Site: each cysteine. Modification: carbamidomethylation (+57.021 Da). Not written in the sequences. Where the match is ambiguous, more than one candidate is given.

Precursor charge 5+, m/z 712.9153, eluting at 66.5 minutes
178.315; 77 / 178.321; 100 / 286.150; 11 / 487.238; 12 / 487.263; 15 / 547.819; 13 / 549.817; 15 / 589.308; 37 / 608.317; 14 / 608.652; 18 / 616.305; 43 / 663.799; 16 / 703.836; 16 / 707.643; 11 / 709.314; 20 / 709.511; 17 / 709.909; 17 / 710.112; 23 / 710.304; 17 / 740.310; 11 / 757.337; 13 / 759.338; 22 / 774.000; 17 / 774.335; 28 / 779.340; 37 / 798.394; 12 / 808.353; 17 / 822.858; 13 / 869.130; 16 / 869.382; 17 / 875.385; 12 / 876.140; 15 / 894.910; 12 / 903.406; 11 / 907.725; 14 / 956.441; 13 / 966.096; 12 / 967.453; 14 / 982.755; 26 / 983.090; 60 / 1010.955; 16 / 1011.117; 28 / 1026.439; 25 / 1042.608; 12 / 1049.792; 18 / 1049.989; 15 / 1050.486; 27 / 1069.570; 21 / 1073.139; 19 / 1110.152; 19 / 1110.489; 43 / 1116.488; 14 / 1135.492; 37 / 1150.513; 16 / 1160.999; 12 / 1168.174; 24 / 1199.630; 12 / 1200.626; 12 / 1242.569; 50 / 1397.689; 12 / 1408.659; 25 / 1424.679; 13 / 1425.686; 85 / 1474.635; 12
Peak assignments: 740.310 y13^2+ | 1010.955 y18^2+ | 808.353 y22^3+ | 774.000 z21^3+ | 869.382 z24^3+ +QAS | 982.755 z27^3+ +EPN | 1110.152 z30^3+ +RPE | 487.263 c4 | 616.305 c5 +E | 956.441 c8 +EPN | 1242.569 c11 +QAS | 779.340 c14^2+ +DAE | 822.858 c15^2+ +S | 1049.989 c19^2+ | 903.406 c24^3+ | 1011.117 c27^3+ +EGH | 1073.139 c29^3+ +DA | 710.304 b6-H2O | 709.314 p-H2O^5+ | 709.511 p-NH3^5+ | 774.335 z21^3+ iso1 | 983.090 z27^3+ iso1 | 1050.486 c19^2+ iso1 | 1110.489 z30^3+ iso1
Peptide matches:
1. SERPEEPNQASDAESMLPIDEHVEEGHDAEGR (very likely)
Elemental formula: C144H222N44O60S | Theoretical neutral mass: 3559.5394 Da | Mass error: +0.2 ppm | Cleavages seen: 12 of 31 | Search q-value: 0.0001

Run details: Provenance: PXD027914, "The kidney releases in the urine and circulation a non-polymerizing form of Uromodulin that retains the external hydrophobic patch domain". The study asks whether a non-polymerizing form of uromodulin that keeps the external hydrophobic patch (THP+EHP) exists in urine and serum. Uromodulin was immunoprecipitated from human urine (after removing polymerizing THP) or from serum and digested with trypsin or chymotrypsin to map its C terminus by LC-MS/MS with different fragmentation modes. Proteolytic enzyme: trypsin. The spectra were recorded with EThcD fragmentation.